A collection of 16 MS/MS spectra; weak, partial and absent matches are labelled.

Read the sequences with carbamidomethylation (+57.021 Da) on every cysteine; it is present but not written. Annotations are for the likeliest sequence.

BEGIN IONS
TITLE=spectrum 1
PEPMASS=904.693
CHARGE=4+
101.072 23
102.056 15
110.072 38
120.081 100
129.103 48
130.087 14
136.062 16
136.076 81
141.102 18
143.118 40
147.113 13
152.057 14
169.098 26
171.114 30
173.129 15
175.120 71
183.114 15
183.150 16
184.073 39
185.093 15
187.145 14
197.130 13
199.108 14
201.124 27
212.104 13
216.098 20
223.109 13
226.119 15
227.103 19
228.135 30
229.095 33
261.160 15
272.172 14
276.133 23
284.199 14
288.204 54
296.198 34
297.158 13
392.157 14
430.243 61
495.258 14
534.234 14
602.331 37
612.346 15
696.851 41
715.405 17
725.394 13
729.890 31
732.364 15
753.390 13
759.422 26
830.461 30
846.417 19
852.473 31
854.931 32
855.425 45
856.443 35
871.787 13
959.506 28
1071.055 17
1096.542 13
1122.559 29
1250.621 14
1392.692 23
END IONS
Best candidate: unidentified

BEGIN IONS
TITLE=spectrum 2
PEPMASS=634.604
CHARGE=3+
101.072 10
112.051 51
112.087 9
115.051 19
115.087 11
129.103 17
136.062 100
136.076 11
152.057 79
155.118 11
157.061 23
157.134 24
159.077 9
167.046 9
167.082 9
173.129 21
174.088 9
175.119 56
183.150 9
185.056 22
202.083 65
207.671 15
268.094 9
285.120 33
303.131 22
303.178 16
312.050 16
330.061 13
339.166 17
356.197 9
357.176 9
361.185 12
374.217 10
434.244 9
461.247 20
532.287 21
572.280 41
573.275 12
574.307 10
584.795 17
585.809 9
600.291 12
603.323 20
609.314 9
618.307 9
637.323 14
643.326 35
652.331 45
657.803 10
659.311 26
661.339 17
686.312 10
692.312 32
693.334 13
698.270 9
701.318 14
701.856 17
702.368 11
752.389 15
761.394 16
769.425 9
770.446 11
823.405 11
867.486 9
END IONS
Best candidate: none found

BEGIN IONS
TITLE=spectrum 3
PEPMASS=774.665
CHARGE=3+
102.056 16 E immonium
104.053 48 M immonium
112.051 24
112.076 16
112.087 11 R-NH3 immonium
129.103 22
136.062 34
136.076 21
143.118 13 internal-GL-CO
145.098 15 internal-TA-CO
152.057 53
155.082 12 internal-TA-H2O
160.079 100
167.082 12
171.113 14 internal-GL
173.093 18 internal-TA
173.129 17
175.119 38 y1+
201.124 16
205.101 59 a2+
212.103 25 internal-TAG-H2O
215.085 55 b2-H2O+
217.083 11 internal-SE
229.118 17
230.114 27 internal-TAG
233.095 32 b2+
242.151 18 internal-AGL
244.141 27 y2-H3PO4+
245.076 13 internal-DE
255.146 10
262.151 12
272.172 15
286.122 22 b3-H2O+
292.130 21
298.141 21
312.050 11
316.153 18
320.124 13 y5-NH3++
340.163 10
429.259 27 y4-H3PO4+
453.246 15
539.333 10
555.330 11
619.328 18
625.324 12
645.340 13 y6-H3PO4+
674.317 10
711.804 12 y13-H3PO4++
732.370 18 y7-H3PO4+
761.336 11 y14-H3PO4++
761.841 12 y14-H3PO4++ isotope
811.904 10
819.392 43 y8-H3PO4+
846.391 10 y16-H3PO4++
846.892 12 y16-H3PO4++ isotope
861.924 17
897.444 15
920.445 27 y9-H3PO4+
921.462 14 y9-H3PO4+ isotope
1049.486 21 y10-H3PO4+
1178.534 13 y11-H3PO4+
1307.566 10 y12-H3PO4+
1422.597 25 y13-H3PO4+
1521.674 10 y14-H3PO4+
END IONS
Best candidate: MTAGTAGLVDEEETSSSEGKS(ph)R 80%; alternatively MTAGTAGLVDEEETSSS(ph)EGKSR 15%

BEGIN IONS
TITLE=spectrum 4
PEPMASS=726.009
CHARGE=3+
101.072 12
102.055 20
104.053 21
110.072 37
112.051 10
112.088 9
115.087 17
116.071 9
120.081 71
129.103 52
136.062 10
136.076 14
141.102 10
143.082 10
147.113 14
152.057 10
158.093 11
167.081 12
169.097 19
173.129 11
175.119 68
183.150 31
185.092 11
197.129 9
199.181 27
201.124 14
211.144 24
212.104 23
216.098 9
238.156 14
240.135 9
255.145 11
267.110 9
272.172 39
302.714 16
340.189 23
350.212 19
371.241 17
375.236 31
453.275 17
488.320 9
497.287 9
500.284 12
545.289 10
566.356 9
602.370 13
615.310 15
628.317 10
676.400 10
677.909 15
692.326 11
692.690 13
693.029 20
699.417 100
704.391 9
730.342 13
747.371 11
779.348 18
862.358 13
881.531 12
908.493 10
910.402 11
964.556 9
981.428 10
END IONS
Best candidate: no peptide assigned

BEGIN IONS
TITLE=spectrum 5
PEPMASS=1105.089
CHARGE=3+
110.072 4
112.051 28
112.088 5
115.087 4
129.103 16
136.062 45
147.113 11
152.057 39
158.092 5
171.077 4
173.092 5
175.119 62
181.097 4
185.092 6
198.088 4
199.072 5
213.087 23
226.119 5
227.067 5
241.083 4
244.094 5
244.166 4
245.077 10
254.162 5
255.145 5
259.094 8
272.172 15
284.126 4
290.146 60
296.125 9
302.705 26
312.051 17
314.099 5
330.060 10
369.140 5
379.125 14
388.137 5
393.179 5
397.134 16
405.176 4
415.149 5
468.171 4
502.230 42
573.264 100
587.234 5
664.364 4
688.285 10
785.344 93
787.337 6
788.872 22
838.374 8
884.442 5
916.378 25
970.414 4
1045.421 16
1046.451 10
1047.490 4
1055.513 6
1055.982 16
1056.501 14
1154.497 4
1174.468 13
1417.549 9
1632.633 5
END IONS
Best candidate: not identified

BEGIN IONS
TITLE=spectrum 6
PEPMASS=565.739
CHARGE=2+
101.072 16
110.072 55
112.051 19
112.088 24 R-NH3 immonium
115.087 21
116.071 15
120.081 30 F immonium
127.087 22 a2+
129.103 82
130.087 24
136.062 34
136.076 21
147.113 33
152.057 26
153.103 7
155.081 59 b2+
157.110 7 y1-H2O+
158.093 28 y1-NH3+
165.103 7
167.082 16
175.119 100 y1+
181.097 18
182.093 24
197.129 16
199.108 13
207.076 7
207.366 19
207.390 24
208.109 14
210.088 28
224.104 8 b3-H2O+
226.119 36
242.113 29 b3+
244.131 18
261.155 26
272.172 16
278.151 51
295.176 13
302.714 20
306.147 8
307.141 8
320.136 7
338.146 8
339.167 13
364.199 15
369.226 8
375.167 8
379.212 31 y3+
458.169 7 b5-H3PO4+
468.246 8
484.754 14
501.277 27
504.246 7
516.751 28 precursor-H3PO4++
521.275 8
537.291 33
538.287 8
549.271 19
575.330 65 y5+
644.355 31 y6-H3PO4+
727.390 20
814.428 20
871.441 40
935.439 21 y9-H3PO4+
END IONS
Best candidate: PGSM(ox)S(ph)PVGFR 98%
Modified residues: oxidation on M4 and phosphorylation on S5

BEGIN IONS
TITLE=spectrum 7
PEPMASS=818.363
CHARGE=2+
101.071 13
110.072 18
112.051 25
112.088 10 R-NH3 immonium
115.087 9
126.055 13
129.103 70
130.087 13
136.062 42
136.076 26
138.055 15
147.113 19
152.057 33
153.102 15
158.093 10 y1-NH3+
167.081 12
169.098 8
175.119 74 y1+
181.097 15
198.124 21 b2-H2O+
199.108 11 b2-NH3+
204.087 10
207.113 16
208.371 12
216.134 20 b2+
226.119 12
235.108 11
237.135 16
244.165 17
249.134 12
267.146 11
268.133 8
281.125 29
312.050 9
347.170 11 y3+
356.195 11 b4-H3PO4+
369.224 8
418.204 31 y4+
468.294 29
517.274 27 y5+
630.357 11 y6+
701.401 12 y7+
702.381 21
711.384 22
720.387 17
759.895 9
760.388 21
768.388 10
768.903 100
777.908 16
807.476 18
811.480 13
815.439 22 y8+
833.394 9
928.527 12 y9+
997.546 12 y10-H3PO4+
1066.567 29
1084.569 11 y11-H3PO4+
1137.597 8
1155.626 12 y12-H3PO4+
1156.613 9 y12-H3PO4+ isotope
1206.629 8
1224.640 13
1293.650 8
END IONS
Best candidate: KSS(ph)ASS(ph)LNAIVAGDR 70%; alternatively KSS(ph)AS(ph)SLNAIVAGDR 10%; alternatively KS(ph)SASS(ph)LNAIVAGDR 5%; alternatively KSSAS(ph)S(ph)LNAIVAGDR 5%

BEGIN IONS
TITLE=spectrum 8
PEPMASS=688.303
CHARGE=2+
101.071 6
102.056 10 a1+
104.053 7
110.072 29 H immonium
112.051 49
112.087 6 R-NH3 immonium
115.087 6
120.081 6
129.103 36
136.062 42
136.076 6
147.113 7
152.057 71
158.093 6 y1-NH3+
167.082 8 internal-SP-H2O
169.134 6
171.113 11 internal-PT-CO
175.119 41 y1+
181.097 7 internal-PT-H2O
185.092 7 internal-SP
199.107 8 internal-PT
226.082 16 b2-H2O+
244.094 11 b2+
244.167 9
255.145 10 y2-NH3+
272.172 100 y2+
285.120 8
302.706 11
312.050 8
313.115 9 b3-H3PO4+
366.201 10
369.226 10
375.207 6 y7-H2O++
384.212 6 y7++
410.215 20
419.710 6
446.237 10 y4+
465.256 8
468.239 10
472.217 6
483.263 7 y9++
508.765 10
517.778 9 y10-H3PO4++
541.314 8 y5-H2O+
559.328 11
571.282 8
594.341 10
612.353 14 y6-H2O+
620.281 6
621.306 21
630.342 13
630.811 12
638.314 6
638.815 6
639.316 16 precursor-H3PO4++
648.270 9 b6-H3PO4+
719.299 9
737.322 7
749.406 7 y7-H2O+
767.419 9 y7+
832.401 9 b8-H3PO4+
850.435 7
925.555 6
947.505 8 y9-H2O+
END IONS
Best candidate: ENS(ph)PTHALSSPR 75%; alternatively ENSPT(ph)HALSSPR 10%; alternatively ENSPTHALSS(ph)PR 10%

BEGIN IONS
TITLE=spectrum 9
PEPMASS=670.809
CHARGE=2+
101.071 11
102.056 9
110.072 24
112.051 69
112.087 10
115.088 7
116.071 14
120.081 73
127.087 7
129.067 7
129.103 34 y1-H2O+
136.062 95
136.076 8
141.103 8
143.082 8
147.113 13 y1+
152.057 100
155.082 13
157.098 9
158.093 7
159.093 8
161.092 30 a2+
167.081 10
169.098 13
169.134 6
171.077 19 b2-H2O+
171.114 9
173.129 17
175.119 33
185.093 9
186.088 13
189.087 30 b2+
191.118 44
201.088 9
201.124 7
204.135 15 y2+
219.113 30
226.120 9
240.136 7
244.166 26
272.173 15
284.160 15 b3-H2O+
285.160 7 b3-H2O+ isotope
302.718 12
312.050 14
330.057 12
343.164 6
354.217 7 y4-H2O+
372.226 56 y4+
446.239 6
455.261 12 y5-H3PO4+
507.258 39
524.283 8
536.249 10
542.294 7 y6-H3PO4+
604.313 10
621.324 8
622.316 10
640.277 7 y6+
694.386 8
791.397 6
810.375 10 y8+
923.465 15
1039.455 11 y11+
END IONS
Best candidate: TSLGGDGLST(ph)PAGK 85%; alternatively TSLGGDGLS(ph)TPAGK 10%
Modified residues: phosphorylation on T10

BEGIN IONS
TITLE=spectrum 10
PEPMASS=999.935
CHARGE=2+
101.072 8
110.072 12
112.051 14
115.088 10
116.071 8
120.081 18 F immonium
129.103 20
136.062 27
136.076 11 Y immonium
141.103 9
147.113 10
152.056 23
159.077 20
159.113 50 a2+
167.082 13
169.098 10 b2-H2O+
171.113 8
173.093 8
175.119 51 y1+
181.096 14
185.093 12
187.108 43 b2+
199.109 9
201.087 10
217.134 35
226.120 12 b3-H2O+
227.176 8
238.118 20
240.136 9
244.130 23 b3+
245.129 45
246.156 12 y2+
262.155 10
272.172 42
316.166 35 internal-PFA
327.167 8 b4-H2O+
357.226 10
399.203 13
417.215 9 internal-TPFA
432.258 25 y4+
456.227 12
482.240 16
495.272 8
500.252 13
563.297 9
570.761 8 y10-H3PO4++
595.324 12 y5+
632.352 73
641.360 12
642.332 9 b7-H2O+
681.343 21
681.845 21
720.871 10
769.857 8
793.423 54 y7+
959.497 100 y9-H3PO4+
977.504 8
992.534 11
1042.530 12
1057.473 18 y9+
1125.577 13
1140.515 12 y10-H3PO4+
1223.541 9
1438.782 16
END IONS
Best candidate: SVGTPFATT(ph)PS(ph)PTYSVAR 90%; alternatively SVGT(ph)PFATTPS(ph)PTYSVAR 10%
Modified residues: phosphorylation on T9 and phosphorylation on S11

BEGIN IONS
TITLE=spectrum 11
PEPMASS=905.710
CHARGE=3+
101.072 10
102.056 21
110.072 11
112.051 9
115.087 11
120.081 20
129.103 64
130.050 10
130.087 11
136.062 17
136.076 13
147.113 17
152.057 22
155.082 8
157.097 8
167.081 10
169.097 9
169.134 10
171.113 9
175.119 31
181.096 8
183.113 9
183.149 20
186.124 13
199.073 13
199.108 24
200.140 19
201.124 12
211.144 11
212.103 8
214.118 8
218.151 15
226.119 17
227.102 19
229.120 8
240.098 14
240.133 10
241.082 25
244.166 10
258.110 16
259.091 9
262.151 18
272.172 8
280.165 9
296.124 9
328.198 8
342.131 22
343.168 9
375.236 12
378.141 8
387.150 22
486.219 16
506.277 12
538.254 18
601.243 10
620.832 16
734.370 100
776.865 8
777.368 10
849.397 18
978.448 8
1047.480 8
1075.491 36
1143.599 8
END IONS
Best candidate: no reliable match

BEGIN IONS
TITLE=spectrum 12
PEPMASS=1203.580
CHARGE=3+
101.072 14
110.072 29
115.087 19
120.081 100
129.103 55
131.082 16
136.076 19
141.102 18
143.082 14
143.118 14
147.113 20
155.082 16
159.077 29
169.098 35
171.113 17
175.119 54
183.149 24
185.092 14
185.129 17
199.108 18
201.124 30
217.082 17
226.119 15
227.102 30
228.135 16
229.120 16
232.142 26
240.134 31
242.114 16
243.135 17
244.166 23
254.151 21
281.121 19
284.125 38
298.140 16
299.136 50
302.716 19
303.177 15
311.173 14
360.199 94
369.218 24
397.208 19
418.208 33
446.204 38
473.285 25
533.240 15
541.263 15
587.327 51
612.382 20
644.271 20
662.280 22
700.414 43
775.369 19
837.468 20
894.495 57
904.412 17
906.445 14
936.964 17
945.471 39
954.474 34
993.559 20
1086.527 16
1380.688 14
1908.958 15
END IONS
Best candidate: unassigned

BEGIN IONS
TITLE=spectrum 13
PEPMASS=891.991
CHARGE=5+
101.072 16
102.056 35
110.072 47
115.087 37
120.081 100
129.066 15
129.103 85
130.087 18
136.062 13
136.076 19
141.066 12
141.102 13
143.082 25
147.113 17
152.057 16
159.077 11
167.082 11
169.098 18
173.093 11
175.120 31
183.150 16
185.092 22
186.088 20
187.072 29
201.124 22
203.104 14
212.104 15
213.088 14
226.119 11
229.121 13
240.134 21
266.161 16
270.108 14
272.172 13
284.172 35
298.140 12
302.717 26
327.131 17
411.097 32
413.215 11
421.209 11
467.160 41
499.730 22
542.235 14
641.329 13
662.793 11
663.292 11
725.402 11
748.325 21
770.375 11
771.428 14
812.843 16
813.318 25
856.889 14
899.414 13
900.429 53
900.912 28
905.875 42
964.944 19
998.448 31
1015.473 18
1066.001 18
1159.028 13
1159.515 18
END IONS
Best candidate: unidentified

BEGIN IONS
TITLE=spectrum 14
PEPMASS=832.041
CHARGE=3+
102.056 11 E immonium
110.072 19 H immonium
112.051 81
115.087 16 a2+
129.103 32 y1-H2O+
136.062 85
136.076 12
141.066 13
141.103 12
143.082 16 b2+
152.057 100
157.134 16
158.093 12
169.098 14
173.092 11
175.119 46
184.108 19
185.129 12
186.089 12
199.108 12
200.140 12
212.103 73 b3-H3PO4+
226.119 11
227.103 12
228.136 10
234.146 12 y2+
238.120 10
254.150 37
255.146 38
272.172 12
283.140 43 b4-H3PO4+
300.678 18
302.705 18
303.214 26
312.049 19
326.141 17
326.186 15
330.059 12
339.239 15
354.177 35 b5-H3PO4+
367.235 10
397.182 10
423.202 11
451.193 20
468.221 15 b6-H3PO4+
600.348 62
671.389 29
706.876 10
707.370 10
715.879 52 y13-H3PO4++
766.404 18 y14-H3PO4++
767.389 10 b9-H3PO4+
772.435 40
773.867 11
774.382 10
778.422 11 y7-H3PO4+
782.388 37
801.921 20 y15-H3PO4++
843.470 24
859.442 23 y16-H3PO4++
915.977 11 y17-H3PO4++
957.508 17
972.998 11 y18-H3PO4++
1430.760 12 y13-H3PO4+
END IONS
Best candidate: AAS(ph)AANLDATPEVNGRPIS(ph)QHSK 85%; alternatively AAS(ph)AANLDATPEVNGRPISQHS(ph)K 10%
Modified residues: phosphorylation on S3 and phosphorylation on S19

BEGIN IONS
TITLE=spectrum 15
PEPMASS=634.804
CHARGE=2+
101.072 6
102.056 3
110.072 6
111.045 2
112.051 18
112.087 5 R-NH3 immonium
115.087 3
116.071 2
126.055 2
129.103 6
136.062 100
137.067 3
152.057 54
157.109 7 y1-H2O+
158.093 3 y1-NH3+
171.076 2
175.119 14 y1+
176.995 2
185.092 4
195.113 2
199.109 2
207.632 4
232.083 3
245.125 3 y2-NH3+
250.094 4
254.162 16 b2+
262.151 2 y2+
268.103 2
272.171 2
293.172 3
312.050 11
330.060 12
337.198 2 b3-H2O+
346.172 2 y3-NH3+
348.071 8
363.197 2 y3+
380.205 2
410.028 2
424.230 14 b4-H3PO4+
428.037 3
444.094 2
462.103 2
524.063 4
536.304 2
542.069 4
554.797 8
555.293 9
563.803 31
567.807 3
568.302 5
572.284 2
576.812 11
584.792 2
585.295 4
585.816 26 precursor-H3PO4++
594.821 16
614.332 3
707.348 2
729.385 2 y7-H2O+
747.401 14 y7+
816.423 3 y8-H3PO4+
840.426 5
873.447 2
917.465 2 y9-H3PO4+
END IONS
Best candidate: RPTS(ph)PSTVTSR 90%; alternatively RPT(ph)SPSTVTSR 10%
Modified residues: phosphorylation on S4

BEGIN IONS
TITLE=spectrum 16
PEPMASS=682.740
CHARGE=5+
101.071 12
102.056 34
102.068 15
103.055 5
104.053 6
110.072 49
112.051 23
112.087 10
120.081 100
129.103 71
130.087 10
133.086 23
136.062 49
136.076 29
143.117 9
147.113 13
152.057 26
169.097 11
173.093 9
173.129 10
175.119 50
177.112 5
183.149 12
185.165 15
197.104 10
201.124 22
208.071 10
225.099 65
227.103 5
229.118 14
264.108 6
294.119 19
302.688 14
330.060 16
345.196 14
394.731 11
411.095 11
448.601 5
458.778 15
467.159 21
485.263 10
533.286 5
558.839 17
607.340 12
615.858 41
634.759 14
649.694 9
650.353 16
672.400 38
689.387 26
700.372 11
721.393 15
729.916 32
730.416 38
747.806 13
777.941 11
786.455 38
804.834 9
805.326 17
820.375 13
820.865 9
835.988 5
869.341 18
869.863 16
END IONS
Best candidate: unknown

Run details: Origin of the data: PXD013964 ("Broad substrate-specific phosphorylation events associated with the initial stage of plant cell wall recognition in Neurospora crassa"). Sampled organism(s): Neurospora crassa. Instrument: Q Exactive.